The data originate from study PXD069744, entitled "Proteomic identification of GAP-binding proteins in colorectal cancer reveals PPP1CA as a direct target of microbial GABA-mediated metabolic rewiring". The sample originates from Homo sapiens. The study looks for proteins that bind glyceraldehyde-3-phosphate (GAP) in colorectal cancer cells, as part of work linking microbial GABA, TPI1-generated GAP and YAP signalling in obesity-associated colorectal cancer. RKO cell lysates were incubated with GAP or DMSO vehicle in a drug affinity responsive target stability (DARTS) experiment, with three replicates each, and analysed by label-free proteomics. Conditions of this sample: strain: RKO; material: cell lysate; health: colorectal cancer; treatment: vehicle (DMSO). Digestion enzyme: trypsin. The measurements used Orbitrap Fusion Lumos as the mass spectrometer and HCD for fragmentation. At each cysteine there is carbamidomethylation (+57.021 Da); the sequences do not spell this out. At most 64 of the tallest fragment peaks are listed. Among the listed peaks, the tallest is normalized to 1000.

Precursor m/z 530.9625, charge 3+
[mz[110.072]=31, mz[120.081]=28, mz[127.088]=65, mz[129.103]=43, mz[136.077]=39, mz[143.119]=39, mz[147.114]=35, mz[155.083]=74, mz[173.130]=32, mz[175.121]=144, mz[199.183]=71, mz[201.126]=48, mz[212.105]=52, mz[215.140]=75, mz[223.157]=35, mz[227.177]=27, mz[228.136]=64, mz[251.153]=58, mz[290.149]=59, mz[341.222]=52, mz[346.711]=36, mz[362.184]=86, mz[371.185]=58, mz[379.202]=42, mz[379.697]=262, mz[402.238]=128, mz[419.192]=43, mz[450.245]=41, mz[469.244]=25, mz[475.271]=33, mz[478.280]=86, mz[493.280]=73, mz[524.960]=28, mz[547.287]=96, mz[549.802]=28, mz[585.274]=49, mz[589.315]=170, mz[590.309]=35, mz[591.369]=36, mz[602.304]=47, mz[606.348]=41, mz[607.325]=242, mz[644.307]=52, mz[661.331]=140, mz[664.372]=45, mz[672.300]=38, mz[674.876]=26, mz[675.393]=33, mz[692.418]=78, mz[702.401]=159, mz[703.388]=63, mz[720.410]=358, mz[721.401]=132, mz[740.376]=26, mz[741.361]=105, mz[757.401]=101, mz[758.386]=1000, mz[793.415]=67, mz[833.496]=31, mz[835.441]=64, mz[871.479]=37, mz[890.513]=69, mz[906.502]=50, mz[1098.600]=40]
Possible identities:
1. ELHINLIPNKQ[Deamidated]DR, very high
Mods: deamidation on Q11; Elemental formula: C69H115N21O22; Theoretical neutral mass: 1589.8526 Da; Precursor mass error: +8.2 ppm; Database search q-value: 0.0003; From protein: Heat shock protein HSP 90-alpha (HSP90AA1, P07900); Species: Homo sapiens; Order not shown by the fragments: E1-L2
Peak labels:
[mz[110.072]=31 imm(H), mz[120.081]=28 ?, mz[127.088]=65 ?, mz[129.103]=43 ?, mz[136.077]=39 ?, mz[143.119]=39 ?, mz[147.114]=35 ?, mz[155.083]=74 ?, mz[173.130]=32 ?, mz[175.121]=144 y1, mz[199.183]=71 internal LI-CO, mz[201.126]=48 ?, mz[212.105]=52 internal PN, mz[215.140]=75 a2, mz[223.157]=35 internal LH-CO, mz[227.177]=27 internal LI, mz[228.136]=64 internal IN, mz[251.153]=58 internal LH, mz[290.149]=59 y2, mz[341.222]=52 internal INL, mz[346.711]=36 ?, mz[362.184]=86 b3-H2O, mz[371.185]=58 y6-NH3^2+, mz[379.202]=42 ?, mz[379.697]=262 y6^2+, mz[402.238]=128 ?, mz[419.192]=43 y3, mz[450.245]=41 ?, mz[469.244]=25 internal PNKQ[Deamidated], mz[475.271]=33 b4-H2O, mz[478.280]=86 internal LHIN, mz[493.280]=73 b4, mz[524.960]=28 precursor-H2O^3+, mz[547.287]=96 y4, mz[549.802]=28 y9^2+, mz[585.274]=49 ?, mz[589.315]=170 b5-H2O, mz[590.309]=35 ?, mz[591.369]=36 ?, mz[602.304]=47 ?, mz[606.348]=41 y10^2+, mz[607.325]=242 b5, mz[644.307]=52 y5-NH3, mz[661.331]=140 y5, mz[664.372]=45 ?, mz[672.300]=38 ?, mz[674.876]=26 y11^2+, mz[675.393]=33 ?, mz[692.418]=78 a6, mz[702.401]=159 b6-H2O, mz[703.388]=63 b6-NH3, mz[720.410]=358 b6, mz[721.401]=132 ?, mz[740.376]=26 y6-H2O, mz[741.361]=105 y6-NH3, mz[757.401]=101 ?, mz[758.386]=1000 y6, mz[793.415]=67 ?, mz[833.496]=31 b7, mz[835.441]=64 ?, mz[871.479]=37 ?, mz[890.513]=69 ?, mz[906.502]=50 ?, mz[1098.600]=40 y9]